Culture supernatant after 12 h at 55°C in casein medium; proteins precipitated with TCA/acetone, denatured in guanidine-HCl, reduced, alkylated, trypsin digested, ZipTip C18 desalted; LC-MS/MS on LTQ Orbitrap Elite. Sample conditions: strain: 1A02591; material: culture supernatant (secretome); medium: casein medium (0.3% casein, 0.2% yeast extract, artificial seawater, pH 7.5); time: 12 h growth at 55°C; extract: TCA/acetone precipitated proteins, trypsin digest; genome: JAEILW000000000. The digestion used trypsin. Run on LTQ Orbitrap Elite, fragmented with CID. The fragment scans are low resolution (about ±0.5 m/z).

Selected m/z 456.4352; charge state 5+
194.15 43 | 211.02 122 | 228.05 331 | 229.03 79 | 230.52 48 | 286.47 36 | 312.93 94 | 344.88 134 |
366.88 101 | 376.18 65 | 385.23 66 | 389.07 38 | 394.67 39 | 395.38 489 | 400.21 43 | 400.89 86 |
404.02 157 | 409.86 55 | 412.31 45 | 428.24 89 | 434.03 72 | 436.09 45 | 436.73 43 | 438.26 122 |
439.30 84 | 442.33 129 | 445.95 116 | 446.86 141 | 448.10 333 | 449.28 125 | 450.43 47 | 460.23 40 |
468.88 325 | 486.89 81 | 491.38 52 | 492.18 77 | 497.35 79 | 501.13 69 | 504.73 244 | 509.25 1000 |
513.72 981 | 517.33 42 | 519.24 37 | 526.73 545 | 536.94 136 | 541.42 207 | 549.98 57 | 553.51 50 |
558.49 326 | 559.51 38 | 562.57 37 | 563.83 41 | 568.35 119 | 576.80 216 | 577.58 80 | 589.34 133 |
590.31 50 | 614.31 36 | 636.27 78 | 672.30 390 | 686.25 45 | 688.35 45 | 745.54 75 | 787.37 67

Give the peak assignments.
y5 589.34; y6 688.35; y6 2+ 344.88; y7 2+ 395.38; y8 2+ 468.88; y9 2+ 526.73; y10 2+ 576.80; y13 3+ 509.25; b2 228.05; b10 2+ 614.31; b11 2+ 672.30; b12 2+ 745.54; b2-NH3 211.02; y5 M+1 590.31

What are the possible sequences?
1. VQPYKHEPFTDFTVEANKK: 0.99

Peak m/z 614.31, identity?
That's b10 2+ at m/z 614.31, in other words the first 10 residues (VQPYKHEPFT), charge 2+.

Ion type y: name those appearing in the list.
y5, y6, y7, y8, y9, y10 and y13.